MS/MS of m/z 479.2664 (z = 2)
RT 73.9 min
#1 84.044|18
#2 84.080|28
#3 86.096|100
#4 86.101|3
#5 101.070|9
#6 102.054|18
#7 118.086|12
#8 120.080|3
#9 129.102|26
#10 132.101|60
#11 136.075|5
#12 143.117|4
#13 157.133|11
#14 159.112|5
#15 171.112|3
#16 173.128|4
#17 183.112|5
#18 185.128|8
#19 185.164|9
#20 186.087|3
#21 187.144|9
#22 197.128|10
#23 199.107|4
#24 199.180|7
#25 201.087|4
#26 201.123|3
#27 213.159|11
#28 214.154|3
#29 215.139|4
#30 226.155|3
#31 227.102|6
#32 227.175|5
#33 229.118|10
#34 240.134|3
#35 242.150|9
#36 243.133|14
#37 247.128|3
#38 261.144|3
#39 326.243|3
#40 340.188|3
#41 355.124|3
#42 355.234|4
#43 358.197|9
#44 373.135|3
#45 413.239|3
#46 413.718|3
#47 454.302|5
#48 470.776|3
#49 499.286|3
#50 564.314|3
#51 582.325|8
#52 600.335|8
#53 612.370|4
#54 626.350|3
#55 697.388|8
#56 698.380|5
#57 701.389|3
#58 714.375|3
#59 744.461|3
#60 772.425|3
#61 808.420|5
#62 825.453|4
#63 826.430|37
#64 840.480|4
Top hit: VLLQGDAEL, 95%
Molecular formula: C42H72N10O15
Theoretical neutral mass: 956.5179 Da
Share of listed intensity explained: 58%
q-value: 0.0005
Measured neutral mass: 956.518 Da
What each peak is: immonium E-H2O (84.044); immonium L/I (86.096); immonium Q (101.070); immonium E (102.054); y1 (132.101); a2 (185.164); internal QG (186.087); internal LL-CO (199.180); internal AE (201.087); b2 (213.159); internal LQ-CO (214.154); internal LL (227.175); internal LQ (242.150); y2-H2O (243.133); y2 (261.144); b3 (326.243); internal LLQ (355.234); internal GDAE (373.135); b4 (454.302); b6 (626.350); b7 (697.388); b8-H2O (808.420); b8 (826.430)

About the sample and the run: Species of origin: Homo sapiens. Experimental condition: run type: fraction series; strain: SK-N-MC expressing HLA-A*02:01; material: cells; health: Ewing sarcoma; treatment: interferon gamma; dose: 100 IU/mL; time: 24 h; extract: HLA class I peptides (bb7.2 immunoprecipitation); fraction: 10. Sample preparation did not include digestion with a protease. MS2 spectra: HCD, acquired on Orbitrap Fusion.